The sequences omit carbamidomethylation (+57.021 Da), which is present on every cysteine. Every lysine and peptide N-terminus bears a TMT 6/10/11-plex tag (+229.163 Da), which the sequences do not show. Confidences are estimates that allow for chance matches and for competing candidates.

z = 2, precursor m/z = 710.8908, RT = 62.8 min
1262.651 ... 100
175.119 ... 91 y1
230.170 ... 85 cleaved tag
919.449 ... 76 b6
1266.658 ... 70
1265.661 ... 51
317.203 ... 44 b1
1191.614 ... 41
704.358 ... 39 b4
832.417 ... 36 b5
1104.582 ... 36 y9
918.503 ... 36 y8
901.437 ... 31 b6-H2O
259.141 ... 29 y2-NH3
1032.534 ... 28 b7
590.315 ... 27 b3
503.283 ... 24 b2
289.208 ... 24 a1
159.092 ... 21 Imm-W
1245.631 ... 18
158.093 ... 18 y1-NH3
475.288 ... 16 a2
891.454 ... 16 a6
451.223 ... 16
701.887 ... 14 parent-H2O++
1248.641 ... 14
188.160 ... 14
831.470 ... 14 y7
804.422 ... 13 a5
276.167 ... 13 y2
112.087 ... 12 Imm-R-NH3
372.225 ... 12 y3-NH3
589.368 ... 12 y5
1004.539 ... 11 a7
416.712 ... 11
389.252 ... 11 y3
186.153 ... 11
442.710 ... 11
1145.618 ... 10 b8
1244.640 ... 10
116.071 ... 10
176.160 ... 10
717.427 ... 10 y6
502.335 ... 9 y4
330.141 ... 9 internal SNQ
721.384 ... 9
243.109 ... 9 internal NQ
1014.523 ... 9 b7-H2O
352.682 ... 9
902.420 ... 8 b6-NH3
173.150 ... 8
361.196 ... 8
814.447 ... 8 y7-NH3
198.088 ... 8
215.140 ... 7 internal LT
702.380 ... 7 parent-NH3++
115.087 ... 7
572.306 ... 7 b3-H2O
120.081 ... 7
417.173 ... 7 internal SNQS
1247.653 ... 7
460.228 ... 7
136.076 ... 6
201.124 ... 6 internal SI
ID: SWSNQSILTR
Confidence: 0.99
Modifications: only the fixed ones
Molecular formula: C59[13C]4H102N17[15N]O19
Monoisotopic mass: 1419.7673 Da
Matched intensity: 66%
Precursor neutral mass: 1419.767 Da
Residues the ladder does not order: none

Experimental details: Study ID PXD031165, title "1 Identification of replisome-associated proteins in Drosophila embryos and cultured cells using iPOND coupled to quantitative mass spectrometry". The sample originates from Drosophila melanogaster. Sample conditions: extract: iPOND streptavidin pull-down of EdU-labelled nascent chromatin; multiplexed conditions: EdU pulse and thymidine chase replicates. Digestion was done with trypsin. Fragmentation was carried out by HCD.